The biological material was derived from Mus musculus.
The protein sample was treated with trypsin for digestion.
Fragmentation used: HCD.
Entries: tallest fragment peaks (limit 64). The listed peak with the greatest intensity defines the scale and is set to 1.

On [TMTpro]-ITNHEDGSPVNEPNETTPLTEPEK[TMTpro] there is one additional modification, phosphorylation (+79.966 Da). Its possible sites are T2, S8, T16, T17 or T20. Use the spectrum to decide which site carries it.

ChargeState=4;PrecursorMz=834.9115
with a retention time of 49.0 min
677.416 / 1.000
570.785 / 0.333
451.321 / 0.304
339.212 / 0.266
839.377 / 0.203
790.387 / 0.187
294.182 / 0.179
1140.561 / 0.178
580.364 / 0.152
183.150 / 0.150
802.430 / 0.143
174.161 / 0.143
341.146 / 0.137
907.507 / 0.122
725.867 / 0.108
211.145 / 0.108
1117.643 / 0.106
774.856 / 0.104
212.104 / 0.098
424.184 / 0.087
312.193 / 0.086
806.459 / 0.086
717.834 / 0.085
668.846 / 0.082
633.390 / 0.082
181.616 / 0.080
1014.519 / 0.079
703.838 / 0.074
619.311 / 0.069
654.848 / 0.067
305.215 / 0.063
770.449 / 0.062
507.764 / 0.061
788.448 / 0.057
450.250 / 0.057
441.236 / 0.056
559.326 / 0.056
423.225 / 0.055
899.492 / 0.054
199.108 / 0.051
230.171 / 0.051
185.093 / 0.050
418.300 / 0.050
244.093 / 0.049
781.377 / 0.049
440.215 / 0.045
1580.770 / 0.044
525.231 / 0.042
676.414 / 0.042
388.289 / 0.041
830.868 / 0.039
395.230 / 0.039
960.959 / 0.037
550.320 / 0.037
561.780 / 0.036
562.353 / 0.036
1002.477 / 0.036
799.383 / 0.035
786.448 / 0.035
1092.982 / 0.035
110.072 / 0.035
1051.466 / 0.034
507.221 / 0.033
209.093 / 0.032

The modification is located at S8, i.e. [TMTpro]-ITNHEDGS[Phospho]PVNEPNETTPLTEPEK[TMTpro]. The signal assigned to b3 at 633.390, b4 at 770.449 and b6 at 1014.519 is compatible with S8 and not with T2. The modification must be on S8, not on T16, to fit b10++ at 717.834, b11++ at 774.856 and b12++ at 839.377. For b10++ at 717.834, b11++ at 774.856 and b12++ at 839.377, S8 gives a match and placement on T17 gives none.

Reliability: high
Peak identities: y1 451.321, y2 580.364, y3 677.416, y3++ 339.212, y4 806.459, y5 907.507, y7 1117.643, y7++ 559.326, b1 418.300, b3 633.390, b4 770.449, b5 899.492, b5++ 450.250, b6 1014.519, b6++ 507.764, b10++ 717.834, b11++ 774.856, b12++ 839.377, y2-H2O 562.353, y4-H2O 788.448, y7-H2O++ 550.320, b8-H3PO4 1140.561, b8-H3PO4++ 570.785, b9-H3PO4++ 619.311, b10-H3PO4++ 668.846, b11-H3PO4++ 725.867, b12-H3PO4++ 790.387, b12-NH3++ 830.868, b16-NH3++ 1051.466, int. PL-CO 183.150, int. TP 199.108, int. PL 211.145, int. PN 212.104, int. NE 244.093, int. TPL-H2O 294.182, int. TPL 312.193, int. NEP 341.146, int. PVNE 440.215, int. PLTE 441.236, immonium H 110.072, cleaved tag 305.215